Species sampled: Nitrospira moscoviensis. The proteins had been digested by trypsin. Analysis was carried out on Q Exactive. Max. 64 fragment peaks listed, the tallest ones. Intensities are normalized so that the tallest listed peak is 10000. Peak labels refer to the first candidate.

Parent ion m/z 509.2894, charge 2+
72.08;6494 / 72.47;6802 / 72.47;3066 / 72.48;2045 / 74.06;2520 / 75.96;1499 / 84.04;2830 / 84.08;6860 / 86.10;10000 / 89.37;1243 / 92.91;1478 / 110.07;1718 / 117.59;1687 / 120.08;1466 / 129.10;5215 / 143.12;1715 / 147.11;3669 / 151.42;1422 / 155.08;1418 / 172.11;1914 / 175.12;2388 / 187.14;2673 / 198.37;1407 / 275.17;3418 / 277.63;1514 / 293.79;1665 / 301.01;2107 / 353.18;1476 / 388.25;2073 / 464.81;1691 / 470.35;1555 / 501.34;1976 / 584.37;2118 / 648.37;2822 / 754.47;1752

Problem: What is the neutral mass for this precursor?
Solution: Neutral mass: 1016.564 Da; formula: (m/z − 1.00728) × 2.

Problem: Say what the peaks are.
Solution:
72.08: immonium V
84.04: immonium Q-NH3
84.08: immonium K-NH3
86.10: immonium L/I
129.10: y1-H2O
147.11: y1
172.11: a2
275.17: y3
353.18: b4-NH3
388.25: y4
501.34: y5
584.37: y6-CH4SO
648.37: y6

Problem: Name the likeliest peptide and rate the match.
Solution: QAAVM(+15.99)ILGAK 0.99

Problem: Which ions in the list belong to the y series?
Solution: y1, y3, y4, y5 and y6.

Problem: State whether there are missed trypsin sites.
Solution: It has none.